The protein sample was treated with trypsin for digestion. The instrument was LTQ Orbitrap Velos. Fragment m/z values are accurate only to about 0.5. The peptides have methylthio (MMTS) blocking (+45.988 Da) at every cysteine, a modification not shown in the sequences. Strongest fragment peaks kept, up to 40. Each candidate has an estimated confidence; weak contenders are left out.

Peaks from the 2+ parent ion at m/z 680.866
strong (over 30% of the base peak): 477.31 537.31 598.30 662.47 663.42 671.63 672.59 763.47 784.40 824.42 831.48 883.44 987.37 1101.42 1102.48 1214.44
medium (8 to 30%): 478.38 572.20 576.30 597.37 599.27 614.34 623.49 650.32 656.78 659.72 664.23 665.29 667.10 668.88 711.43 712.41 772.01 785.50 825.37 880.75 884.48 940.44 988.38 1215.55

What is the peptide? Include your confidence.
YRYDLIYNLK [99%]

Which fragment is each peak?
prec-H2O^2+ = 671.63 | b4 = 598.30 | b6 = 824.42 | b8 = 1101.42 | y6 = 763.47 | b8 iso1 = 1102.48 | b9 = 1214.44 | b7 = 987.37 | y4 = 537.31 | b7 iso1 = 988.38 | b4 iso1 = 599.27 | b6 iso1 = 825.37 | b5 = 711.43 | b9 iso1 = 1215.55 | y5 = 650.32

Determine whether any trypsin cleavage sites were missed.
1, after R2.

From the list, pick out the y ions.
y4, y5 and y6.

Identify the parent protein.
NADH dehydrogenase [ubiquinone] 1 alpha subcomplex assembly factor 3 (BEMITA_LOCUS7780, A0A9P0ABB5), residues 187 to 196.